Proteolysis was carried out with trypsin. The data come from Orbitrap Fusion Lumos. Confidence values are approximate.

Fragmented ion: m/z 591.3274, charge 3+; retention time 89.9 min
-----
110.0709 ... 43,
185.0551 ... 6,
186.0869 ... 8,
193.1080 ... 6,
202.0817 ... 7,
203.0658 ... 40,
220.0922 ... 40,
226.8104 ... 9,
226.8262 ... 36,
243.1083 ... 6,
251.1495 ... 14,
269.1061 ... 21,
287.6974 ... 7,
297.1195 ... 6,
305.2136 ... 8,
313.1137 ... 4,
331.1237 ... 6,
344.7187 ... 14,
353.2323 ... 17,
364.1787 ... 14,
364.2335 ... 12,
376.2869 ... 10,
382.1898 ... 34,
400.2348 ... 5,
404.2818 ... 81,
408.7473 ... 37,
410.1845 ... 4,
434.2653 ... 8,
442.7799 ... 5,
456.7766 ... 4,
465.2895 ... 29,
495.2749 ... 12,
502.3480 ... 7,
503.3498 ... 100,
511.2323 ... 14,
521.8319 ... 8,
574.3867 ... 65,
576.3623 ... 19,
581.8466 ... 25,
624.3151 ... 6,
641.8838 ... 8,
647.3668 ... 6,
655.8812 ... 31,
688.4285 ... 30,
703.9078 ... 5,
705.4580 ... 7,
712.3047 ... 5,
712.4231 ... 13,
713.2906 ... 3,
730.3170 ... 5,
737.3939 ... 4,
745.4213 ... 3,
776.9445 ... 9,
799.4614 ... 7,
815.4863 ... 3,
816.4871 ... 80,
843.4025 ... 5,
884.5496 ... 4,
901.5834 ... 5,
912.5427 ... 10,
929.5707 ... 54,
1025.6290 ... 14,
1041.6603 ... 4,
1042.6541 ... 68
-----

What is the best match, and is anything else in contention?
[TMTpro]-VVANQIIHMLESN
Assignment confidence: high, 99%

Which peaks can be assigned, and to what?
- y2, 220.0922
- y6, 730.3170
- y7, 843.4025
- b1, 404.2818
- b2, 503.3498
- b3, 574.3867
- b4, 688.4285
- b5, 816.4871
- b6, 929.5707
- b7, 1042.6541
- b9++, 655.8812
- b10++, 712.4231
- b11++, 776.9445
- y2-H2O, 202.0817
- y2-NH3, 203.0658
- y3-H2O, 331.1237
- y6-H2O, 712.3047
- y6-NH3, 713.2906
- b5-NH3, 799.4614
- b6-NH3, 912.5427
- b7-NH3, 1025.6290
- b8-NH3++, 581.8466
- b9-NH3++, 647.3668
- b10-NH3++, 703.9078
- a1, 376.2869
- internal AN, 186.0869
- internal NQ, 243.1083
- internal IH, 251.1495
- internal HM, 269.1061
- internal IIH, 364.2335
- internal IHM, 382.1898
- internal IIHM, 495.2749
- internal HMLE, 511.2323
- immonium H, 110.0709
- intact tag, 305.2136